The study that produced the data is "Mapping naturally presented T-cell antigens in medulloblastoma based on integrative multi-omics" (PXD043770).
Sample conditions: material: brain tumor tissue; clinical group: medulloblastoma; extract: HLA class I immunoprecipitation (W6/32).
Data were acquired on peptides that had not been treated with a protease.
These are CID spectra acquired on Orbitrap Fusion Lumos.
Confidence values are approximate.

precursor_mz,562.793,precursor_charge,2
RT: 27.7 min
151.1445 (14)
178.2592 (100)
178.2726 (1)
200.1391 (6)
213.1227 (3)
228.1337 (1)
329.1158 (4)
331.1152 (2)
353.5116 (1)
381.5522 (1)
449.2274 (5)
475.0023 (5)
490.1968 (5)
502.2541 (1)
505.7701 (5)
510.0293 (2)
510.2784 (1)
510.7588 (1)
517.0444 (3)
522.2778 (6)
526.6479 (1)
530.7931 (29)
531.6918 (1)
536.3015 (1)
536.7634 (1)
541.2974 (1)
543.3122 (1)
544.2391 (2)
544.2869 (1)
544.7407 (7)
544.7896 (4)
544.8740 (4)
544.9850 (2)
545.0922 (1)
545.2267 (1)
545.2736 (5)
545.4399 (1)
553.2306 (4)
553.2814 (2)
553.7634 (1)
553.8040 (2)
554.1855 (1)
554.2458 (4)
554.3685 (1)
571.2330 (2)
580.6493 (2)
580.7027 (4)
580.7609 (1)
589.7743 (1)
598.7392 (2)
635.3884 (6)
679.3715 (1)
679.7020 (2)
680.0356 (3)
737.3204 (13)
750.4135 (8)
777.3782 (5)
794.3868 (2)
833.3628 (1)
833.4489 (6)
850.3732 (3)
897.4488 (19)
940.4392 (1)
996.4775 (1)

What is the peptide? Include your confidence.
NIM[Oxidation]DFNVKK
Confidence: very high, 99%

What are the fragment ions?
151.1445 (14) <?>
178.2592 (100) <?>
178.2726 (1) <?>
200.1391 (6) <a2>
213.1227 (3) <?>
228.1337 (1) <b2>
329.1158 (4) <?>
331.1152 (2) <?>
353.5116 (1) <?>
381.5522 (1) <?>
449.2274 (5) <y7(2+)>
475.0023 (5) <?>
490.1968 (5) <b4>
502.2541 (1) <?>
505.7701 (5) <y8(2+)>
510.0293 (2) <?>
510.2784 (1) <?>
510.7588 (1) <?>
517.0444 (3) <?>
522.2778 (6) <?>
526.6479 (1) <?>
530.7931 (29) <prec-CH4SO(2+)>
531.6918 (1) <?>
536.3015 (1) <?>
536.7634 (1) <?>
541.2974 (1) <?>
543.3122 (1) <?>
544.2391 (2) <?>
544.2869 (1) <?>
544.7407 (7) <?>
544.7896 (4) <?>
544.8740 (4) <?>
544.9850 (2) <?>
545.0922 (1) <?>
545.2267 (1) <?>
545.2736 (5) <?>
545.4399 (1) <?>
553.2306 (4) <?>
553.2814 (2) <?>
553.7634 (1) <?>
553.8040 (2) <?>
554.1855 (1) <?>
554.2458 (4) <?>
554.3685 (1) <?>
571.2330 (2) <?>
580.6493 (2) <?>
580.7027 (4) <?>
580.7609 (1) <?>
589.7743 (1) <?>
598.7392 (2) <?>
635.3884 (6) <y5>
679.3715 (1) <?>
679.7020 (2) <?>
680.0356 (3) <?>
737.3204 (13) <?>
750.4135 (8) <y6>
777.3782 (5) <?>
794.3868 (2) <?>
833.3628 (1) <?>
833.4489 (6) <y7-CH4SO>
850.3732 (3) <b7>
897.4488 (19) <y7>
940.4392 (1) <?>
996.4775 (1) <?>

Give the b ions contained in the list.
b2, b4 and b7.

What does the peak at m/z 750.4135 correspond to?
At m/z 750.4135 the ion is y6, which denotes the last 6 residues (DFNVKK), charge 1+.